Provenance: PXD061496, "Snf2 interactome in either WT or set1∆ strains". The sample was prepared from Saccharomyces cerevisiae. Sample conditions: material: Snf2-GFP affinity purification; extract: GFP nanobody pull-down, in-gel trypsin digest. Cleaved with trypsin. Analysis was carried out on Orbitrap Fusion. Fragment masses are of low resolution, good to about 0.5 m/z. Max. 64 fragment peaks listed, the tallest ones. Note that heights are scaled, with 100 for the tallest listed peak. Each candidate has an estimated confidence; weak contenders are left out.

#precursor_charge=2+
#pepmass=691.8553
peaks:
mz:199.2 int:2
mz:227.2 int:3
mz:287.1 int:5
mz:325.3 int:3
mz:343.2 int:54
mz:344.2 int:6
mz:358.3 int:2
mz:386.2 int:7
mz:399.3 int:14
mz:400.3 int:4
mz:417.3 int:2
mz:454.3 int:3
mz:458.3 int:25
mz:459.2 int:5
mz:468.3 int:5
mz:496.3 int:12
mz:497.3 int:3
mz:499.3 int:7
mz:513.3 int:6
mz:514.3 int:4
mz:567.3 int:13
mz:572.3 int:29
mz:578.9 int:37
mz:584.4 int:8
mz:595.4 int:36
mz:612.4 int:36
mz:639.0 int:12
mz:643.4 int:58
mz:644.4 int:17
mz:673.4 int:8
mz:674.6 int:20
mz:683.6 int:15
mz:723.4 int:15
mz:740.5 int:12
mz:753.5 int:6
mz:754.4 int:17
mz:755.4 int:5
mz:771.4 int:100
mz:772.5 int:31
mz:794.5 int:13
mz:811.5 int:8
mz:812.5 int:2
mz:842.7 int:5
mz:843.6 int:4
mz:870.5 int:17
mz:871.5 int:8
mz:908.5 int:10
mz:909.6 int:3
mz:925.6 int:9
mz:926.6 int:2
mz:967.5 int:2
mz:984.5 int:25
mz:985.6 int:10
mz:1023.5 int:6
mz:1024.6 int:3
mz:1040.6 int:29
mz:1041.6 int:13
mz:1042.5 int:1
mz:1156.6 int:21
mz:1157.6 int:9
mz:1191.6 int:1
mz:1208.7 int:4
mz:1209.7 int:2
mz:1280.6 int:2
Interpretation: LLD(cam)NVQANDPAR
Confidence in the match: high
Also possible: nothing close
Molecular formula: C57H95N19O21
Calculated mass: 1381.6950 Da
Backbone bonds with an ion: 9 of 11
Protein: Transcription regulatory protein SNF12 (SNF12, P53628)
Protein positions: 164-175
Taxon: Saccharomyces cerevisiae
Neutral mass: 1381.696 Da
Peak identities: {"199.2": "a2", "227.2": "b2", "325.3": "y3-H2O", "343.2": "y3", "386.2": "y7^2", "399.3": "b3", "400.3": "b3 iso1", "458.3": "y4", "459.2": "y4 iso1", "496.3": "b4-NH3", "497.3": "b4-NH3 iso1", "513.3": "b4", "572.3": "y5", "578.9": "y10^2", "584.4": "a5", "595.4": "b5-NH3", "612.4": "b5", "643.4": "y6", "644.4": "y6 iso1", "723.4": "b6-NH3", "740.5": "b6", "753.5": "y7-H2O", "754.4": "y7-NH3", "755.4": "y7-NH3 iso1", "771.4": "y7", "772.5": "y7 iso1", "794.5": "b7-NH3", "811.5": "b7", "812.5": "b7 iso1", "870.5": "y8", "871.5": "y8 iso1", "908.5": "b8-NH3", "909.6": "b8-NH3 iso1", "925.6": "b8", "926.6": "b8 iso1", "967.5": "y9-NH3", "984.5": "y9", "985.6": "y9 iso1", "1023.5": "b9-NH3", "1024.6": "b9-NH3 iso1", "1040.6": "b9", "1041.6": "b9 iso1", "1156.6": "y10", "1157.6": "y10 iso1", "1191.6": "b11-NH3", "1208.7": "b11", "1209.7": "b11 iso1"}